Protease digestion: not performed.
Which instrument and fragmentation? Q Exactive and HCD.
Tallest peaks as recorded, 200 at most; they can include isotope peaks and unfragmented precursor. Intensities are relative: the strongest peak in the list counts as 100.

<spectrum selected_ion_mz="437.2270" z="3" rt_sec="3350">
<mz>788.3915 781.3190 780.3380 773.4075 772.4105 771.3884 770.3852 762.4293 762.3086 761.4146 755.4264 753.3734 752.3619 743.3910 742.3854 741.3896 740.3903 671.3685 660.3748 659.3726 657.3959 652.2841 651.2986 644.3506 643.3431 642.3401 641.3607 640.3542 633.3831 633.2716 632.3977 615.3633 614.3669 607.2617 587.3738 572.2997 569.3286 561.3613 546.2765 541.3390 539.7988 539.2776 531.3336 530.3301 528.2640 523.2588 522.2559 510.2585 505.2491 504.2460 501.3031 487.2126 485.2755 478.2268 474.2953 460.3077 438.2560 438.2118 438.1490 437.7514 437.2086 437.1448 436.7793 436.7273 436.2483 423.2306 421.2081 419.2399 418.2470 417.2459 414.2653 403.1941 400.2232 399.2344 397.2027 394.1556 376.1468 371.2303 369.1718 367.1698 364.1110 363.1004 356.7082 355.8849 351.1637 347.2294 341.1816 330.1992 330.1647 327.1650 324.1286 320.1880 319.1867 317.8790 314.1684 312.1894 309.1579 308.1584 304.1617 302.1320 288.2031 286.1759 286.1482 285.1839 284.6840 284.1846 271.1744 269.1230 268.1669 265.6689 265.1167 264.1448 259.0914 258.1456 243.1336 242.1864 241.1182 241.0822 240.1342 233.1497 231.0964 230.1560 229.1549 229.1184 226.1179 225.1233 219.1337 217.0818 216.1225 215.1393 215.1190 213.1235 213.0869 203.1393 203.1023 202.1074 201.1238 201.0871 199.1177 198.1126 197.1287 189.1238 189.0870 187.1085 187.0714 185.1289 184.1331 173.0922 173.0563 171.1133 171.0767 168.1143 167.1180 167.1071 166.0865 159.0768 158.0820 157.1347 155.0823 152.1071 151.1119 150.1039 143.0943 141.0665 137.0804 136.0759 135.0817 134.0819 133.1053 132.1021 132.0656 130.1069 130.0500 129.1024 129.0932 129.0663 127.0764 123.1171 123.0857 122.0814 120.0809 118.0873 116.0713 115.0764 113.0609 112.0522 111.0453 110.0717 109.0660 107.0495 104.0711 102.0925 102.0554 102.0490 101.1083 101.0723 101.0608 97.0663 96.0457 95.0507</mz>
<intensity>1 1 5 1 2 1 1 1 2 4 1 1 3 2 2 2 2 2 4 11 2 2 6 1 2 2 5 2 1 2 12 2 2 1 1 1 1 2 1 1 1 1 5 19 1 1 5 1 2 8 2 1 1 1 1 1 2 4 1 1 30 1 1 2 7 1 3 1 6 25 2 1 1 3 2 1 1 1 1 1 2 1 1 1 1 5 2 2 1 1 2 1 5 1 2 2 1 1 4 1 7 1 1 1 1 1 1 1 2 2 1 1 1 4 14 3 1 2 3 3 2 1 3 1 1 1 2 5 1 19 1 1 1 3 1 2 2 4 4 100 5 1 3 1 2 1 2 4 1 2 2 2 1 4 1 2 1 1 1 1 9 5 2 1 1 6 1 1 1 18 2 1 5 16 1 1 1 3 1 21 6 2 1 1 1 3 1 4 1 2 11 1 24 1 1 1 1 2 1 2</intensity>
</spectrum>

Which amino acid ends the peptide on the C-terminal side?
Leucine or isoleucine, symbol L/I.

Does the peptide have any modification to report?
No reportable modification.

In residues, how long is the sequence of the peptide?
A total of 10 residues.

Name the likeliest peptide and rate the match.
KEYTEEIERL [0.99]

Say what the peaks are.
a1+ 101.1083, immonium E 102.0554, y1+ 132.1021, y1+ isotope 133.1053, immonium Y 136.0759, immonium Y isotope 137.0804, b2-H2O+ 240.1342, b2-NH3+ 241.1182, b2+ 258.1456, y4++ 265.6689, y2-NH3+ 271.1744, y2+ 288.2031, y3-H2O+ 399.2344, y3-NH3+ 400.2232, b3-H2O+ 403.1941, y3+ 417.2459, y3+ isotope 418.2470, b3+ 421.2081, b4-H2O+ 504.2460, b4-H2O+ isotope 505.2491, b4+ 522.2559, b4+ isotope 523.2588, y4+ 530.3301, y4+ isotope 531.3336, y5-H2O+ 641.3607, y5-NH3+ 642.3401, y5-NH3+ isotope 643.3431, y5-NH3+ 2nd isotope 644.3506, b5+ 651.2986, y5+ 659.3726, y5+ isotope 660.3748, b6+ 780.3380